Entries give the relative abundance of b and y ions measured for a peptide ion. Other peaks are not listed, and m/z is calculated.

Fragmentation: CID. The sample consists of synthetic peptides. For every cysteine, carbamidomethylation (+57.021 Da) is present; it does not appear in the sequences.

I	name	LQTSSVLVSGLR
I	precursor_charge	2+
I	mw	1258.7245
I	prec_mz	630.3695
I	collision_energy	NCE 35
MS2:
242.150 = 26% <b2>
288.203 = 2% <y2>
343.198 = 10% <b3>
345.224 = 23% <y3>
430.230 = 2% <b4>
432.257 = 55% <y4>
509.798 = 1% <y10++>
517.262 = 5% <b5>
531.325 = 34% <y5>
573.828 = 13% <y11++>
616.330 = 11% <b6>
644.409 = 43% <y6>
729.414 = 8% <b7>
743.477 = 19% <y7>
828.483 = 15% <b8>
830.509 = 16% <y8>
915.515 = 10% <b9>
917.541 = 27% <y9>
972.536 = 2% <b10>
1018.589 = 100% <y10>
1085.620 = 3% <b11>

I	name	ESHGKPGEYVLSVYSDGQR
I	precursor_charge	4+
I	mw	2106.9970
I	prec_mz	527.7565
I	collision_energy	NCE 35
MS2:
175.119 = 2% <y1>
281.633 = 11% <y5++>
354.141 = 18% <b3>
360.199 = 14% <y3>
363.164 = 28% <y6++>
412.698 = 5% <y7++>
428.879 = 4% <b12+++>
456.215 = 30% <y8++>
461.902 = 7% <b13+++>
475.226 = 19% <y4>
493.222 = 2% <b9++>
512.757 = 2% <y9++>
516.256 = 35% <b14+++>
539.257 = 5% <b5>
542.757 = 4% <b10++>
545.267 = 26% <b15+++>
562.258 = 39% <y5>
583.609 = 7% <b16+++>
599.299 = 9% <b11++>
602.616 = 2% <b17+++>
642.815 = 33% <b12++>
643.822 = 5% <y11++>
692.349 = 100% <b13++>
693.331 = 21% <b7>
708.344 = 5% <y12++>
725.321 = 21% <y6>
773.880 = 33% <b14++>
817.396 = 4% <b15++>

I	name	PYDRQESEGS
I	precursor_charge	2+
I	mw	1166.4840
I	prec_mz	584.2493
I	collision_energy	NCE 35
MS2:
261.123 = 7% <b2>
376.150 = 14% <b3>
379.146 = 11% <y4>
395.180 = 6% <b6++>
438.696 = 9% <b7++>
454.191 = 5% <y8++>
503.217 = 100% <b8++>
531.728 = 57% <b9++>
532.251 = 43% <b4>
535.723 = 19% <y9++>
636.247 = 3% <y6>
660.310 = 9% <b5>
789.353 = 35% <b6>
792.348 = 10% <y7>
876.385 = 15% <b7>
907.375 = 29% <y8>
1005.427 = 9% <b8>
1070.438 = 7% <y9>

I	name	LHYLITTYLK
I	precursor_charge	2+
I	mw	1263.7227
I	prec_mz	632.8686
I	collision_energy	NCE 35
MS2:
251.150 = 37% <b2>
414.214 = 24% <b3>
423.260 = 2% <y3>
524.308 = 3% <y4>
527.298 = 9% <b4>
576.327 = 41% <y9++>
625.356 = 12% <y5>
640.382 = 3% <b5>
738.440 = 15% <y6>
741.429 = 2% <b6>
842.477 = 1% <b7>
851.524 = 30% <y7>
1005.540 = 4% <b8>
1014.587 = 100% <y8>
1118.625 = 5% <b9>

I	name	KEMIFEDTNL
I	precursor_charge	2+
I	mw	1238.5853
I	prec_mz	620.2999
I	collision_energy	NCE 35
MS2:
246.145 = 12% <y2>
258.145 = 6% <b2>
347.193 = 8% <y3>
389.185 = 13% <b3>
389.694 = 3% <b6++>
462.219 = 29% <y4>
497.731 = 5% <b8++>
502.269 = 100% <b4>
554.753 = 43% <b9++>
591.262 = 40% <y5>
649.338 = 60% <b5>
738.330 = 86% <y6>
778.380 = 67% <b6>
851.415 = 15% <y7>
893.407 = 22% <b7>
982.455 = 6% <y8>
994.455 = 27% <b8>
1108.498 = 22% <b9>
1111.498 = 2% <y9>

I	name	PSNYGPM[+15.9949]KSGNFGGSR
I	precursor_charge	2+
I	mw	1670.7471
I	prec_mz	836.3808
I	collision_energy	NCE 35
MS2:
605.785 = 20% <y12++>
687.317 = 40% <y13++>
694.327 = 40% <y7>
744.338 = 60% <y14++>
781.359 = 100% <y8>
787.854 = 40% <y15++>
1153.542 = 60% <y11>
1210.563 = 80% <y12>